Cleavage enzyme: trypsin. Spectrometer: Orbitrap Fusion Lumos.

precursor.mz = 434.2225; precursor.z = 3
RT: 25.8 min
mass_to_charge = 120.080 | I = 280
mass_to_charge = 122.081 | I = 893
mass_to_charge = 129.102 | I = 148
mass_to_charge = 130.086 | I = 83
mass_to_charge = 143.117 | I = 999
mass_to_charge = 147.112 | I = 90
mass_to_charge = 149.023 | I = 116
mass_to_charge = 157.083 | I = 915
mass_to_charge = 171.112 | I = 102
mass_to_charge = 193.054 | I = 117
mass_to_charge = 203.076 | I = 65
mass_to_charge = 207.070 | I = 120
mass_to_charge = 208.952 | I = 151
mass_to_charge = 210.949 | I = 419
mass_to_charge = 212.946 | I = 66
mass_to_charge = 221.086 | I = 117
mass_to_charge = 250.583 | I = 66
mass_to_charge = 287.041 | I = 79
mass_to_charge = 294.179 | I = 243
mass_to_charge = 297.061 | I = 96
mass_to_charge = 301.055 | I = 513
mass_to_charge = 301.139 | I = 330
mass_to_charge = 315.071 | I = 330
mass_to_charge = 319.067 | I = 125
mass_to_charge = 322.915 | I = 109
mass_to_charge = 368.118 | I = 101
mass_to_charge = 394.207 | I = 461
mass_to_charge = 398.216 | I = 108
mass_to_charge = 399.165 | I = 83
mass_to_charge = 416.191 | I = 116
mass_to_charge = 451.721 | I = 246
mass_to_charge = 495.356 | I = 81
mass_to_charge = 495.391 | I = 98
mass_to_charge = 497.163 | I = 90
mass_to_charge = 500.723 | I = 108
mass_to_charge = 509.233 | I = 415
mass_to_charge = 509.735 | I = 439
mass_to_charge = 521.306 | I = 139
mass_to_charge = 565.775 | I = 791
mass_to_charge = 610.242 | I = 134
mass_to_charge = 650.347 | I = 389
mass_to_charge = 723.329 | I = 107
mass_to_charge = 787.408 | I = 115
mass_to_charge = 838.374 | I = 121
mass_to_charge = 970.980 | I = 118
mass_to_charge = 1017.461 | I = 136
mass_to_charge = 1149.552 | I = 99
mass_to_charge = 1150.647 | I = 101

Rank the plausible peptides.
GLIDDHELNFK
Assignment confidence: 99%

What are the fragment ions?
143.117 [a2] | 565.775 [y9^2+] | 394.207 [y6^2+] | 509.735 [y8^2+ iso1] | 509.233 [y8^2+] | 650.347 [y5] | 120.080 [F immonium] | 451.721 [y7^2+] | 294.179 [y2] | 129.102 [y1-H2O] | 521.306 [y4] | 1017.461 [y8] | 787.408 [y6] | 500.723 [y8-NH3^2+] | 171.112 [b2] | 368.118 [int. DDH] | 497.163 [int. DDHE] | 147.112 [y1] | 130.086 [y1-NH3]

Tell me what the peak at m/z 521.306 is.
The identity of the m/z 521.306 peak is y4: the last 4 residues (LNFK), charge 1+.

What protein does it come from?
Glycogen [starch] synthase (SS50377_16125, V6LTE3), residues 291 to 301.